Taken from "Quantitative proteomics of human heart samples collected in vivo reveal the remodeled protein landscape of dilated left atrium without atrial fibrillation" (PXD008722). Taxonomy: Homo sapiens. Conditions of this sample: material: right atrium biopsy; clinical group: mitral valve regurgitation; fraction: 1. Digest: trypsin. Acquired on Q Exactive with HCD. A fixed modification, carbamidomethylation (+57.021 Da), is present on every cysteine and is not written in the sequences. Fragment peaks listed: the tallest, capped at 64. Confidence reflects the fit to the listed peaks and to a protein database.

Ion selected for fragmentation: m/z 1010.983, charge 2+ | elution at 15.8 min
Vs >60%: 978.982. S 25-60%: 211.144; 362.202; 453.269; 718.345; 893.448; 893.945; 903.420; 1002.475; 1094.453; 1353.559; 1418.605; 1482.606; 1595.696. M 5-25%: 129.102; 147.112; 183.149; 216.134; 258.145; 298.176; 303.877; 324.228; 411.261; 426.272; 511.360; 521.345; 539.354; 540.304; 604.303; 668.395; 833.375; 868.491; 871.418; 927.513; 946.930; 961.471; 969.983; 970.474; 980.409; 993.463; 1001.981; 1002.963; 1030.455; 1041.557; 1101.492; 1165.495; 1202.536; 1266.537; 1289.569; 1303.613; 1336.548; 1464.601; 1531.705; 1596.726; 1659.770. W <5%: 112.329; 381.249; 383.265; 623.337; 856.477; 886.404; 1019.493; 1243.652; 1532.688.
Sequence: KSPLIESTANM[Oxidation]DNNQSQK
Assignment confidence: secure
Other contenders: none found
Formula: C81H137N25O33S | Monoisotopic mass: 2019.9531 Da | Cleavages seen: 15 of 17 | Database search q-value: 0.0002 | Species: Homo sapiens | Precursor neutral mass: 2019.951 Da | Residues whose order the peaks leave open: P3-L4, S16-Q17
Annotated peaks:
129.102  y1-18
147.112  y1
183.149  internal-PL-28
211.144  internal-PL
216.134  b2
258.145  y2-17
298.176  internal-SPL
324.228  internal-PLI
362.202  y3
411.261  internal-SPLI
426.272  b4
453.269  internal-PLIE
511.360  a5
521.345  b5-18
539.354  b5
540.304  internal-PLIES
604.303  y5
668.395  b6
718.345  y6
833.375  y7
856.477  b8
871.418  y16-64^2+
903.420  y16^2+
927.513  b9
946.930  y17^2+
978.982  precursor-64^2+
980.409  y8
1001.981  precursor-18^2+
1002.475  precursor-17^2+
1030.455  y9-64
1041.557  b10
1094.453  y9
1101.492  y10-64
1165.495  y10
1202.536  y11-64
1266.537  y11
1289.569  y12-64
1303.613  b12
1336.548  y12-17
1353.559  y12
1418.605  y13-64
1464.601  y13-18
1482.606  y13
1531.705  b14
1595.696  y14
1659.770  b15